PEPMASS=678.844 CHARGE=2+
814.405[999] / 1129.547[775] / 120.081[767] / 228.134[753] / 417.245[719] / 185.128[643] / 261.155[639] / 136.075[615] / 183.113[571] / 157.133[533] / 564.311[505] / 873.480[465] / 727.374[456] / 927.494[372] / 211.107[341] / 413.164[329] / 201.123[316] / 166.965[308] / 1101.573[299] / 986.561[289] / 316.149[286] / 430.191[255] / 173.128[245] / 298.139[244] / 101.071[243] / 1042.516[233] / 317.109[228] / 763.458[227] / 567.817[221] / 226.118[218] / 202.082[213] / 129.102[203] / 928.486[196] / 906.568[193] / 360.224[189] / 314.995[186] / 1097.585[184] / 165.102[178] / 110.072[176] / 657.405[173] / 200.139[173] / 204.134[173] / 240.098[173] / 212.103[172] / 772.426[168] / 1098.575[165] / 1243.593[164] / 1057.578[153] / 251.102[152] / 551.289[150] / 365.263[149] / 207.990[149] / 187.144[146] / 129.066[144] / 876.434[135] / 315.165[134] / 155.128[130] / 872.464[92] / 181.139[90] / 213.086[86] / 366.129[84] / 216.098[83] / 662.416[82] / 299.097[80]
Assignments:
204.134 → y2 +GK
261.155 → y3 +G
360.224 → y4 +V
417.245 → y5 +G
564.311 → y6 +F
727.374 → y7 +Y
814.405 → y8 +S
927.494 → y9 +I
1042.516 → y10 +D
1129.547 → y11 +S
1243.593 → y12 +N
228.134 → b2 +LN
315.165 → b3 +S
430.191 → b4 +D
129.102 → y1-H2O
211.107 → b2-NH3
298.139 → b3-NH3
413.164 → b4-NH3
200.139 → a2
173.128 → int. IS-CO
183.113 → int. IS-H2O
201.123 → int. IS
202.082 → int. NS
251.102 → int. SY
299.097 → int. NSD-H2O
316.149 → int. SDI
317.109 → int. NSD
120.081 → Imm-F
136.075 → Imm-Y
Best hit: LNSDISYFGVGGK
ID confidence: 99%
Molecular formula: C61H93N15O20
Monoisotopic mass: 1355.6721 Da
Share of listed intensity explained: 61%
Bond coverage: 11 of 12
Precursor neutral mass: 1355.673 Da
Order not fixed by the main ion series: G12-K13

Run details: The sample derives from Homo sapiens. Experimental condition: material: cultured cells; method: SILAC triplex (light, medium, heavy), Q Exactive HCD DDA; mixed cell types: embryonic stem cells, embryonic stem cell-derived MSC, bone marrow-derived MSC; extract: chromatin-bound protein fraction; fraction: 5. How were the ions fragmented? By HCD.